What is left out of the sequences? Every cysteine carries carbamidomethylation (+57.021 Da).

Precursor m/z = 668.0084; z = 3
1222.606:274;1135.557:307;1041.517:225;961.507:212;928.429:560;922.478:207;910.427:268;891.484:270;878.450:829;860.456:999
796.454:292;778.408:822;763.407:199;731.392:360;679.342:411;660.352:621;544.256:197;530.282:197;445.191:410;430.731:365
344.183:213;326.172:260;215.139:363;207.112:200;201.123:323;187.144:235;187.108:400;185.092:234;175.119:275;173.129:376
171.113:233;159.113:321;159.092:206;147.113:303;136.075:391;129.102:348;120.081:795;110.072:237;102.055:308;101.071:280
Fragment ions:
m/z 147.11: y1 +K
m/z 159.11: y3(2+) +VA
m/z 763.41: y7
m/z 860.46: y8 +P
m/z 430.73: y8(2+)
m/z 961.51: y9 +T
m/z 928.43: b8
m/z 1041.52: b9 +I
m/z 129.10: y1-H2O
m/z 201.12: y2-NH3
m/z 796.45: y8-CH4SO
m/z 910.43: b8-H2O
m/z 326.17: internal-PDI
m/z 102.06: imm(E)
m/z 110.07: imm(H)
m/z 120.08: imm(F)
m/z 159.09: imm(W)
Best hit: LFAHEWSGITPDIM[Oxidation]AVAK (very likely)
Molecular formula: C92H140N22O26S
Theoretical neutral mass: 2001.0030 Da
Mass error: +0.2 ppm
Bond coverage: 6 of 17
Residues the ladder does not order: L1-G8, D12-A15, V16-A17

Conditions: The protein sample was treated with trypsin for digestion. MS2 spectra: HCD, acquired on Orbitrap Exploris 480.